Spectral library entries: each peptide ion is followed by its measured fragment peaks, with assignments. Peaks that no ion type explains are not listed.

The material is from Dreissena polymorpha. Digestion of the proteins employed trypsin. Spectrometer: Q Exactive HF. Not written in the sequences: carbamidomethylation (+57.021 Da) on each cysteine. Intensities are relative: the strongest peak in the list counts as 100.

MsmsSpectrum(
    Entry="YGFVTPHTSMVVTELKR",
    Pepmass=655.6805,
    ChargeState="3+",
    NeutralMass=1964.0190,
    mz=np.array([136.076, 175.119, 177.103, 193.097, 201.123, 205.097, 207.124, 219.148, 221.092, 235.119, 239.114, 247.144, 303.216, 304.165, 318.155, 323.698, 336.166, 368.160, 373.232, 416.298, 545.340, 641.851, 646.388, 650.857, 653.306, 690.376, 690.882, 699.381, 740.900, 745.454, 749.913, 790.934, 844.524, 901.480, 975.559, 1062.596, 1121.519, 1145.644, 1146.628, 1163.641, 1300.710, 1397.751]),
    intensity=np.array([100, 23, 3, 14, 8, 7, 7, 12, 28, 53, 11, 5, 3, 8, 5, 3, 8, 18, 2, 9, 8, 22, 33, 19, 3, 11, 11, 23, 5, 26, 4, 2, 12, 2, 9, 34, 3, 11, 9, 46, 9, 17]),
    label=["imm. Y", "y1", "internal-GF-CO", "a2", "internal-VT", "internal-GF", "internal-PH-CO", "internal-FV-CO", "b2", "internal-PH", "internal-HT", "internal-FV", "y2", "internal-GFV", "internal-TPH-H2O", "y5++", "internal-TPH", "b3", "y6++", "y3", "y4", "y11-H2O++", "y5", "y11++", "internal-PHTSMV", "y12-H2O++", "y12-H2O++ isotope", "y12++", "y13-H2O++", "y6", "y13++", "y14-NH3++", "y7", "y16++", "y8", "y9", "b10", "y10-H2O", "y10-NH3", "y10", "y11", "y12"]
)
Est. probability: 99%

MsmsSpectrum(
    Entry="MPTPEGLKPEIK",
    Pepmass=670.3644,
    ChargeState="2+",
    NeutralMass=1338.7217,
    mz=np.array([102.056, 104.053, 129.102, 130.086, 147.113, 201.105, 229.100, 260.197, 330.148, 397.207, 486.293, 505.797, 525.303, 556.323, 614.382, 784.492, 913.532, 1010.589, 1080.547, 1111.637]),
    intensity=np.array([4, 24, 100, 17, 32, 9, 16, 26, 40, 13, 30, 29, 15, 5, 5, 5, 5, 48, 4, 14]),
    label=["imm. E", "imm. M", "y1-H2O", "y1-NH3", "y1", "a2", "b2", "y2", "b3", "internal-PEGL", "y4", "y9++", "internal-PEGLK", "y10++", "y5", "y7", "y8", "y9", "b10", "y10"]
)
Est. probability: 90%

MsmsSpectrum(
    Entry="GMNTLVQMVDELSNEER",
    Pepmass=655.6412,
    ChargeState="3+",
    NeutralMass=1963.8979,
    mz=np.array([161.075, 175.119, 187.144, 188.104, 189.069, 198.088, 215.103, 215.140, 216.098, 217.082, 228.134, 245.077, 260.106, 304.162, 311.172, 329.182, 341.218, 346.144, 358.161, 359.175, 386.150, 404.160, 433.201, 489.246, 499.235, 500.220, 517.244, 530.222, 547.249, 598.301, 599.280, 617.258, 634.281, 666.303, 726.360, 727.349, 729.354, 730.338, 747.364, 858.393, 876.406, 973.421, 974.411, 991.432, 1090.503, 1221.545, 1332.569]),
    intensity=np.array([15, 27, 7, 3, 9, 10, 8, 9, 16, 7, 21, 19, 6, 26, 7, 7, 4, 6, 4, 9, 11, 10, 5, 3, 8, 7, 8, 7, 24, 9, 7, 8, 100, 7, 7, 6, 3, 3, 42, 15, 31, 3, 7, 73, 24, 17, 3]),
    label=["a2", "y1", "internal-TL-CO", "internal-NT-CO", "b2", "internal-NT-H2O", "internal-VD", "internal-TL", "internal-NT", "internal-DE-CO", "internal-VQ", "internal-DE", "internal-QM", "y2", "internal-NTL-H2O", "internal-NTL", "internal-LVQ", "internal-MVD", "internal-DEL", "internal-VQM", "b4-H2O", "b4", "y3", "a5", "b5-H2O", "b5-NH3", "b5", "y4-NH3", "y4", "b6-H2O", "b6-NH3", "y5-NH3", "y5", "y11-H2O++", "b7-H2O", "b7-NH3", "y6-H2O", "y6-NH3", "y6", "b8-NH3", "y7", "y8-H2O", "y8-NH3", "y8", "y9", "y10", "y11-NH3"]
)
Est. probability: 99%

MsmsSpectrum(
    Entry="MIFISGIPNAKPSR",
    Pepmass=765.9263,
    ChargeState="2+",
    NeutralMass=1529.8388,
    mz=np.array([120.081, 143.117, 171.113, 175.119, 201.123, 212.103, 217.137, 233.165, 245.132, 258.144, 261.160, 283.140, 348.191, 359.204, 385.220, 392.200, 405.212, 411.236, 477.288, 487.300, 505.284, 643.863, 649.336, 752.403, 769.431, 882.517, 939.540, 1026.569, 1139.649, 1286.724]),
    intensity=np.array([40, 5, 2, 19, 4, 3, 55, 17, 59, 5, 8, 14, 6, 19, 14, 37, 7, 8, 2, 6, 2, 3, 5, 6, 100, 6, 29, 77, 26, 18]),
    label=["imm. F", "internal-GI-CO", "internal-GI", "y1", "internal-IS", "internal-PN", "a2", "internal-IF-CO", "b2", "internal-ISG", "internal-IF", "internal-PNA", "internal-FIS", "y3", "y7++", "b3", "internal-FISG", "internal-PNAK", "a4", "y4", "b4", "y12++", "b6", "y7-NH3", "y7", "y8", "y9", "y10", "y11", "y12"]
)
Est. probability: 99%